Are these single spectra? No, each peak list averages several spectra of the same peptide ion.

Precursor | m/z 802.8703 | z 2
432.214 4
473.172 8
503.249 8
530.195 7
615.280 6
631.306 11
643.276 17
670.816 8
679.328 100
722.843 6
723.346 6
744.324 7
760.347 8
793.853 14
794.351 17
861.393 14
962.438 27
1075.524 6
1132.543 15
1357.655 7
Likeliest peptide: C[Carbamidomethyl]SPQGLTTEQAEQR (confidence 0.99)
Modifications: carbamidomethylation on C1 | Theoretical neutral mass: 1603.7260 Da | Share of listed intensity explained: 100%
Peak labels:
- 432.21: y3
- 473.17: b4
- 503.25: y4
- 530.20: b5
- 615.28: a6
- 631.31: y5
- 643.28: b6
- 670.82: y12-NH3++
- 679.33: y12++
- 722.84: y13++
- 723.35: y13++ 13C
- 744.32: b7
- 760.35: y6
- 793.85: p-H2O++
- 794.35: p-NH3++
- 861.39: y7
- 962.44: y8
- 1075.52: y9
- 1132.54: y10
- 1357.66: y12

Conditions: Sample from Zea mays. Fragment ions were generated by CID.